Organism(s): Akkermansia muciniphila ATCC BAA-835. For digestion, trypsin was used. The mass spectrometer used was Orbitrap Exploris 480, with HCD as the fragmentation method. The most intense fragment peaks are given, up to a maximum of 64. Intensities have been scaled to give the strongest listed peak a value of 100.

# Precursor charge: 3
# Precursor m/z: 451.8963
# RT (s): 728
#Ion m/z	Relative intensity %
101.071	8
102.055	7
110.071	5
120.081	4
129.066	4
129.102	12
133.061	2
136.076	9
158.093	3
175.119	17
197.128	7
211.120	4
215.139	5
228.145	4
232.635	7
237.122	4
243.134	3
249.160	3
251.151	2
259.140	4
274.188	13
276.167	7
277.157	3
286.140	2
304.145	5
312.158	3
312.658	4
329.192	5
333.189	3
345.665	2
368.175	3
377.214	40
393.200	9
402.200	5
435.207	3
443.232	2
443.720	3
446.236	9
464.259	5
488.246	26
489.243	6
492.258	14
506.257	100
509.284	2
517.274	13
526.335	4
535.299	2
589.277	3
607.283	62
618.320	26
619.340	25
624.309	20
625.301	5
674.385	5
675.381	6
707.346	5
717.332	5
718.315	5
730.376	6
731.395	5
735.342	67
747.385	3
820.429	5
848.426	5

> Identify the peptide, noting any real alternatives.
  ARTYDQIETTR (confidence 99%)

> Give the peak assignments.
101.071 is Imm-Q | 102.055 is Imm-E | 136.076 is Imm-Y | 158.093 is y1-NH3 | 175.119 is y1 | 211.120 is b2-NH3 | 215.139 is int(IE-CO) | 228.145 is b2 | 243.134 is int(IE) | 259.140 is y2-NH3 | 276.167 is y2 | 304.145 is b5^2 | 329.192 is b3 | 368.175 is b6^2 | 377.214 is y3 | 464.259 is a4 | 488.246 is y4-H2O | 489.243 is b8^2 | 492.258 is b4 | 506.257 is y4 | 589.277 is b5-H2O | 607.283 is b5 | 619.340 is y5 | 707.346 is a6 | 717.332 is b6-H2O | 718.315 is b6-NH3 | 730.376 is y6-NH3 | 735.342 is b6 | 820.429 is a7 | 848.426 is b7
Apparently also in the isolation window: GDITAGDVR [z=2] - 274.188 is y2 | 286.140 is b3 | 446.236 is y4 | 517.274 is y5 | 618.320 is y6